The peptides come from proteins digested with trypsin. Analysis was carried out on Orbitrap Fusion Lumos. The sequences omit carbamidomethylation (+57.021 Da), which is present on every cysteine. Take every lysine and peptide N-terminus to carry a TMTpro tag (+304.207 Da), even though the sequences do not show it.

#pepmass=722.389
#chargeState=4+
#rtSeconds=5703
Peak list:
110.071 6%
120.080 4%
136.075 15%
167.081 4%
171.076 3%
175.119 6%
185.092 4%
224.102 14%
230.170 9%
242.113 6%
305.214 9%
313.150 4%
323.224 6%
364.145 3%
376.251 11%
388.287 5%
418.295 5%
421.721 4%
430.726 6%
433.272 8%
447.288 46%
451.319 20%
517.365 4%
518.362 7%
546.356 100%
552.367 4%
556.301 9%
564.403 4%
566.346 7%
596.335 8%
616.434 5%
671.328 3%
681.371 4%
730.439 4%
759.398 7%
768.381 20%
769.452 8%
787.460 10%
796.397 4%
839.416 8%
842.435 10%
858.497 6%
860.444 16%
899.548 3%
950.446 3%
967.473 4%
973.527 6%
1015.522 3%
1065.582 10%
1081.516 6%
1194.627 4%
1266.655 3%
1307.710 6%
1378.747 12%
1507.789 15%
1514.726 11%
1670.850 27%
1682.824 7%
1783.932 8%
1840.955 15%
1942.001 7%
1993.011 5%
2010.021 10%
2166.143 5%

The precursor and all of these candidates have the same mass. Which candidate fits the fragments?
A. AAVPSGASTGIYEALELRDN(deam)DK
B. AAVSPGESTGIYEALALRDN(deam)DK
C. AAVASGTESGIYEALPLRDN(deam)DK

A, namely AAVPSGASTGIYEALELRDN(deam)DK.

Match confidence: secure, 99%
Fragment ions:
imm(Y): 136.075
int. PS-H2O: 167.081
int. PS: 185.092
int. PSG-H2O: 224.102
int. PSG: 242.113
cleaved tag: 305.214
int. PSGA: 313.150
b1: 376.251
b2: 447.288
y1: 451.319
a3: 518.362
b3: 546.356
y2: 566.346
y3: 681.371
b5: 730.439
b6-H2O: 769.452
b6: 787.460
y4: 796.397
b7: 858.497
y6: 1065.582
y7: 1194.627
y8: 1307.710
y9: 1378.747
y10: 1507.789
y11: 1670.850
y12: 1783.932
y13: 1840.955
y14: 1942.001